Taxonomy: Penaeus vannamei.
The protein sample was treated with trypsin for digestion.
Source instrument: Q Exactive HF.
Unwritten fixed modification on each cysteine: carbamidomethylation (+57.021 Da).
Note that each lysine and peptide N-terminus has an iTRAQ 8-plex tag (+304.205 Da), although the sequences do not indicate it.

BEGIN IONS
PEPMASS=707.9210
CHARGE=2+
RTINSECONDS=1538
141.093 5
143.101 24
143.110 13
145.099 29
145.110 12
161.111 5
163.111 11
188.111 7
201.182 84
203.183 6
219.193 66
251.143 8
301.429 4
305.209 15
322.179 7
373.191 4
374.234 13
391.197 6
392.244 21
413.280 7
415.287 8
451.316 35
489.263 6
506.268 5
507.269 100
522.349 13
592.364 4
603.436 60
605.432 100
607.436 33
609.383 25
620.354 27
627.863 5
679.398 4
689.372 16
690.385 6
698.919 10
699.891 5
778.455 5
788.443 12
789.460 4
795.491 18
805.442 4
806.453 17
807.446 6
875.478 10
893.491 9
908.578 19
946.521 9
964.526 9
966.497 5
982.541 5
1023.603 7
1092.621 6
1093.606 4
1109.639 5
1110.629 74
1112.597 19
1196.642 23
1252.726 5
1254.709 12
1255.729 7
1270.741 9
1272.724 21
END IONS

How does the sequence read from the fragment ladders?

Neutral mass 1413.827 Da (precursor m/z 707.9210, 2+).

y series read C-terminus first; origin at water plus a proton (19.018):
y1 451.316: +432.298 = K(+304.21)
y2 522.349: +71.033 = A
y3 609.383: +87.034 = S
y5 795.491: +186.108 = a gap that may be S + V (this step gives no order)
y6 908.578: +113.087 = L/I
y7 1023.603: +115.025 = D
From the end of the y ladder to the whole peptide (MH+): 391.23 = S with the terminal +304.21

Reading from the N-terminal end, the b series starts at a proton (1.007):
b1 392.244: +391.237 = S with the terminal +304.21
b2 507.269: +115.025 = D
b3 620.354: +113.085 = L/I
b(n) 806.453: +186.099 = a gap that may be W, or S + V (this step gives no order)
b(n) 893.491: +87.038 = S
b(n) 964.526: +71.035 = A
From the final b ion to the whole peptide (MH+ minus water): 432.30 = K(+304.21)

These steps get as far as SDL[186.099 Da]SAK, leaving the gaps open. Any L could be I.

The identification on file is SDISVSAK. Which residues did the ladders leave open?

The gap of 186.099 is SV, calculated 186.100.
Whole peptide: calculated 1413.829 Da, measured 1413.827.

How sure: firm
Fragment matches: 507.269: b2; 451.316: y1; 620.354: b3; 609.383: y3; 392.244: b1; 908.578: y6; 795.491: y5; 806.453: b5; 689.372: b4-H2O; 305.209: intact tag; 522.349: y2; 788.443: b5-H2O; 698.919: prec-H2O²⁺; 875.478: b6-H2O; 946.521: b7-H2O; 893.491: b6; 964.526: b7; 1023.603: y7; 489.263: b2-H2O; 778.455: y5-NH3; 592.364: a3